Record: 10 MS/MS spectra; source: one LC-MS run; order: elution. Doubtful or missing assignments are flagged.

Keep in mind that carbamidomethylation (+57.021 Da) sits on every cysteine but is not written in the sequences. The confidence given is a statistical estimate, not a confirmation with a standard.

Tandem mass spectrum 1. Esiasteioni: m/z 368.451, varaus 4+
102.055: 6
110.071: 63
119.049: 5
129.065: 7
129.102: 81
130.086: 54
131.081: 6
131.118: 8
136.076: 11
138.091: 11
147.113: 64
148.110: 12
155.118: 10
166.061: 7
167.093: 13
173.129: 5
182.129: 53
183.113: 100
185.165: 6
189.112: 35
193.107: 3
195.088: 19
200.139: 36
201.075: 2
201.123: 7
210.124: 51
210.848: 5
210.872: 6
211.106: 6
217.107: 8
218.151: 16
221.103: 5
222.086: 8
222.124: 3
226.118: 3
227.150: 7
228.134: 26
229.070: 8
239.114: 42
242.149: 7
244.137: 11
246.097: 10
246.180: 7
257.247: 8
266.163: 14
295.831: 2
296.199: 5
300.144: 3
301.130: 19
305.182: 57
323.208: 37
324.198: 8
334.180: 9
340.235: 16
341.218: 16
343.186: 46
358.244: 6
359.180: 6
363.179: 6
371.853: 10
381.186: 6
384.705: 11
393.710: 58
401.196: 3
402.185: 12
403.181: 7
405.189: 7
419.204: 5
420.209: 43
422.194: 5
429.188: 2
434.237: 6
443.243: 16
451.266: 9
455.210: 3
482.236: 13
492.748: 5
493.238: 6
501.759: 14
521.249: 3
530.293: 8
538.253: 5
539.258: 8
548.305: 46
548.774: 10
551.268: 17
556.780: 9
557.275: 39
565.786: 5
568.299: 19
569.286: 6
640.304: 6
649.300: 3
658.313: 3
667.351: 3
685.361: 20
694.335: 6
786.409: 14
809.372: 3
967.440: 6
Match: no peptide assigned

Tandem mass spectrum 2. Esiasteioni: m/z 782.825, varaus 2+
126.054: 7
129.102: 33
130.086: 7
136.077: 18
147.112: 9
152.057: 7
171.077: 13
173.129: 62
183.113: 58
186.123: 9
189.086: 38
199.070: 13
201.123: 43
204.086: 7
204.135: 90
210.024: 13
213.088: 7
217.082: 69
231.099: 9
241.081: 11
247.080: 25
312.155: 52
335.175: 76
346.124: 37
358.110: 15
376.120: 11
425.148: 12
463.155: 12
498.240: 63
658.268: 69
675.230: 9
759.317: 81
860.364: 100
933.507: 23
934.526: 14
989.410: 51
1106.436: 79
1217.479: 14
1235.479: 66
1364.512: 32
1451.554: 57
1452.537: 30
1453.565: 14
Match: no confident match

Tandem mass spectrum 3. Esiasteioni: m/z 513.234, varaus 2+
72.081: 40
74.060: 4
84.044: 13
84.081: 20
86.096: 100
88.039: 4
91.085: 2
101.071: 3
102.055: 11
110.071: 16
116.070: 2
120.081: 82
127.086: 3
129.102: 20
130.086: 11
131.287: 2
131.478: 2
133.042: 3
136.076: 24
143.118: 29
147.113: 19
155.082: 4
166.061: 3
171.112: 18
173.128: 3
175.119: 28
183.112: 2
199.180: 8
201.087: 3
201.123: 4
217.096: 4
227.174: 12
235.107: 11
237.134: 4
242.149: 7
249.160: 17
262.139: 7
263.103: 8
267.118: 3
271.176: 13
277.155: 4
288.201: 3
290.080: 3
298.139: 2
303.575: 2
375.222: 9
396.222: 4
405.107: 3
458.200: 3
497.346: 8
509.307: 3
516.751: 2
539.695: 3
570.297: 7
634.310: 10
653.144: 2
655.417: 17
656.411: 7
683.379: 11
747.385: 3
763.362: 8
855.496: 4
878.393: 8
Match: FDECVLDK (98%)
Explained peaks:
86.096 → immonium L/I
120.081 → immonium F
72.081 → immonium V
84.081 → immonium K-NH3
129.102 → y1-H2O
147.113 → y1
84.044 → immonium E-H2O
235.107 → a2
130.086 → y1-NH3
102.055 → immonium E
375.222 → y3
263.103 → b2
878.393 → y7
763.362 → y6
262.139 → y2
88.039 → immonium D
405.107 → int DEC
133.042 → immonium C(cam)
290.080 → int EC

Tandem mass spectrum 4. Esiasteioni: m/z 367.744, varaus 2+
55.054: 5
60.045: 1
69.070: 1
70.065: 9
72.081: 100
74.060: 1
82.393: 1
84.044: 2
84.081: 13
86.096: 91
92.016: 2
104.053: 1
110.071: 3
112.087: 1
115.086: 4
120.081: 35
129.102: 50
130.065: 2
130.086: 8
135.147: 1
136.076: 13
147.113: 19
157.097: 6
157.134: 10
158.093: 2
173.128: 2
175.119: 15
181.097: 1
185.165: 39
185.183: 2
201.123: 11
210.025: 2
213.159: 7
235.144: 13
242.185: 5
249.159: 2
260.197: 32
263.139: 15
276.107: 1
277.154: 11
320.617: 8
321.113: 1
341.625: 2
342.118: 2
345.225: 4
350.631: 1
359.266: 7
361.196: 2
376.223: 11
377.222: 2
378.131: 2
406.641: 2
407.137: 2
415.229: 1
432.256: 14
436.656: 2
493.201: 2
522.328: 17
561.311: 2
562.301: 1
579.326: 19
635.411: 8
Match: none found

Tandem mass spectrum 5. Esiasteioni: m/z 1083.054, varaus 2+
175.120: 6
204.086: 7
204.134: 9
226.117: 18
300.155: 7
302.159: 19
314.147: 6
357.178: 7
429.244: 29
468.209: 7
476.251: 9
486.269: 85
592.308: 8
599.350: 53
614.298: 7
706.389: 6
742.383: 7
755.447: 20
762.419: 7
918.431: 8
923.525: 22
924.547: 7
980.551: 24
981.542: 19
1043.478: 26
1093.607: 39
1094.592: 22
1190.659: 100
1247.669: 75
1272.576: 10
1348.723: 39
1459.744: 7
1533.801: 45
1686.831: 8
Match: WKEGNFNVYLSDLIPVDR (60%)
Explained peaks:
1190.659 → y10
486.269 → y4
599.350 → y5
1533.801 → y13-NH3
175.120 → y1

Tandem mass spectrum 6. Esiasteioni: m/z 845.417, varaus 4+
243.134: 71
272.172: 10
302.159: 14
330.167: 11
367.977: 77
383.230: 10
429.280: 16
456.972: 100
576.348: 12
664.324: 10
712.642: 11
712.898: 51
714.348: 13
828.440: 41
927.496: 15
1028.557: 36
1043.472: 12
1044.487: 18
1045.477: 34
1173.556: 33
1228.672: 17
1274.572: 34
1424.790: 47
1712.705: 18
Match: LESEETMVLEAHDAQGDVPVTVTVHDFPGKK (90%)
Explained peaks:
243.134 → b2
712.898 → y13(2+)
1424.790 → y13
828.440 → y7
1028.557 → y9
1228.672 → y11
429.280 → y4
927.496 → y8
576.348 → y5
330.167 → b3

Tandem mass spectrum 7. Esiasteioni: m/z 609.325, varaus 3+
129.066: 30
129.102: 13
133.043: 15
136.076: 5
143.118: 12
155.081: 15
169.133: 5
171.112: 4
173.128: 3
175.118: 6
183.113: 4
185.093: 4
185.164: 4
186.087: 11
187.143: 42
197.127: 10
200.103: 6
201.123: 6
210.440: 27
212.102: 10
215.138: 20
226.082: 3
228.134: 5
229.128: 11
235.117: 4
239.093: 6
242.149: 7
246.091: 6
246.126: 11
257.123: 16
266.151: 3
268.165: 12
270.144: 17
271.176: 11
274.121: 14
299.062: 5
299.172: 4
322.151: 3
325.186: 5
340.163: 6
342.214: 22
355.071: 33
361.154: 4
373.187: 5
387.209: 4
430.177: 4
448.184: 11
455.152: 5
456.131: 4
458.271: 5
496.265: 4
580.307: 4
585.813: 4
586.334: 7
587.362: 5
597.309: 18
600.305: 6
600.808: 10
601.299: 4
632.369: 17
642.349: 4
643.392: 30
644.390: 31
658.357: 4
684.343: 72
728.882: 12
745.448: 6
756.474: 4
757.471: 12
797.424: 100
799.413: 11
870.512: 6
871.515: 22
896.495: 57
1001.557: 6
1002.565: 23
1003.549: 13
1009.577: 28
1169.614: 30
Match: AGAGLSSLCLVLSTRPHS (99%)
Explained peaks:
797.424 → y7
684.343 → y6
896.495 → y8
1169.614 → y10
129.066 → b2
1009.577 → y9
597.309 → y5
257.123 → b4
133.043 → immonium C(cam)
728.882 → y13(2+)
448.184 → int SSLC
186.087 → int GAG
229.128 → a4
242.149 → int AGL
340.163 → y3
200.103 → b3
373.187 → int CLV
458.271 → int LSTR
361.154 → int SLC
496.265 → y4
299.172 → int GAGL
322.151 → y3-H2O
Further peaks fit a co-eluting peptide: TLMNLGGLAVAR (2+, m/z 608.35): y1 175.118, b2 215.138, y7 643.392, y8 756.474, y9 870.512, y10 1001.557

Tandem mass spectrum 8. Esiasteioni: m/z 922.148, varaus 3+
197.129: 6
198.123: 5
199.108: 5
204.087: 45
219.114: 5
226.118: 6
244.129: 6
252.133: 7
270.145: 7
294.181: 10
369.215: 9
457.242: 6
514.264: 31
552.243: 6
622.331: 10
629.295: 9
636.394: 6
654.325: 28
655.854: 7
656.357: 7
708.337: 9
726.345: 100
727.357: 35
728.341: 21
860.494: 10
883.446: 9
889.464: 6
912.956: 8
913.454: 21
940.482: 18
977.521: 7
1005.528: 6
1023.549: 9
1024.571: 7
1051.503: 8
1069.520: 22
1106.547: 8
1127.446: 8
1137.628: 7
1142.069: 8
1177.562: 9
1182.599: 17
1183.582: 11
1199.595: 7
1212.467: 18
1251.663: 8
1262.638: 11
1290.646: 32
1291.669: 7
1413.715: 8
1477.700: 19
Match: unassigned

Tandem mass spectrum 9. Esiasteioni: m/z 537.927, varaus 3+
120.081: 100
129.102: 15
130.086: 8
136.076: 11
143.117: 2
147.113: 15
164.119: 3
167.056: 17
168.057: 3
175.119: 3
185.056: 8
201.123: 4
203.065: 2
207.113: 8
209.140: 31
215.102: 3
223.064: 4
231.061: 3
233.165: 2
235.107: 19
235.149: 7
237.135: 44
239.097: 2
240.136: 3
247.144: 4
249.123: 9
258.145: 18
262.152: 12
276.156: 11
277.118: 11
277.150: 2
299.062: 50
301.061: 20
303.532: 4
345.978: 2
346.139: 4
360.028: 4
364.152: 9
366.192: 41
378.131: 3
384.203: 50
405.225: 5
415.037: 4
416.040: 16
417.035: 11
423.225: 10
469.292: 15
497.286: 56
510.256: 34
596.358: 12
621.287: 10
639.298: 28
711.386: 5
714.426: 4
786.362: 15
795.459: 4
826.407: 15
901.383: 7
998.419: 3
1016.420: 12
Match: HVFIVDDFESFEK (99%)
Explained peaks:
120.081 → immonium F
497.286 → b4
384.203 → b3
237.135 → b2
366.192 → b3-H2O
510.256 → y4
209.140 → a2
639.298 → y5
235.107 → int SF
258.145 → y2-H2O
129.102 → y1-H2O
147.113 → y1
826.407 → b7
469.292 → a4
786.362 → y6
1016.420 → y8
596.358 → b5
276.156 → y2
277.118 → int FE
423.225 → y3
621.287 → y5-H2O
364.152 → int FES
249.123 → int FE-CO
207.113 → int SF-CO
130.086 → y1-NH3
901.383 → y7
711.386 → b6
247.144 → int VF
346.139 → int FES-H2O
231.061 → int DD
215.102 → int VD
378.131 → int DDF
998.419 → y8-H2O
203.065 → int DD-CO

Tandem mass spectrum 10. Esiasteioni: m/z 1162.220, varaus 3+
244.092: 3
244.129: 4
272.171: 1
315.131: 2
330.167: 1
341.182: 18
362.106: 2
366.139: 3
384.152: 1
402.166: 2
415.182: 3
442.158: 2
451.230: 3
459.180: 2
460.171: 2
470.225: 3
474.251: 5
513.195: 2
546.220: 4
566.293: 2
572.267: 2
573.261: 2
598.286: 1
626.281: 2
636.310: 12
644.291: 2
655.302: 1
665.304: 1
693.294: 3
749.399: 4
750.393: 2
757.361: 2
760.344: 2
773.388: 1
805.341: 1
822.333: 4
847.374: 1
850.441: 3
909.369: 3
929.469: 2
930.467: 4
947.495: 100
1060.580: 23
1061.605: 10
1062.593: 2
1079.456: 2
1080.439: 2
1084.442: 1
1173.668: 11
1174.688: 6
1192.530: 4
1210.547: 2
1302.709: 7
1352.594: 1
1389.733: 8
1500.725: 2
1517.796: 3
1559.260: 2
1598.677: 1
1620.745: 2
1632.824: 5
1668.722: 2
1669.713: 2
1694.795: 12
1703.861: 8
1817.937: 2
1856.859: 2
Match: ALDDMFESSTLSDGQAIADQSEIIPTLGQFER (99%)
Explained peaks:
947.495 → y8
1060.580 → y9
636.310 → y5
1173.668 → y10
1703.861 → y15
1389.733 → y12
1302.709 → y11
1632.824 → y14
474.251 → y8(2+)
822.333 → b7
749.399 → y6
1192.530 → b11-H2O
546.220 → b5
930.467 → y8-NH3
909.369 → b8
451.230 → y3
244.092 → int DQ
850.441 → y7
1517.796 → y13
693.294 → b6
415.182 → b4
1669.713 → b16+i
315.131 → int ADQ
750.393 → y13-H2O(2+)
1668.722 → b16
460.171 → int DQSE
330.167 → int SEI

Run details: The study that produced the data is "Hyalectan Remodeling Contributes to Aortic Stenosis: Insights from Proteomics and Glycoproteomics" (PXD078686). The sample was sourced from Homo sapiens. Conditions of this sample: material: aortic valve leaflet; extract: 4 M guanidine hydrochloride extract (core matrisome), deglycosylated. Enzymatic digestion was performed using trypsin. Acquisition: HCD on Q Exactive HF.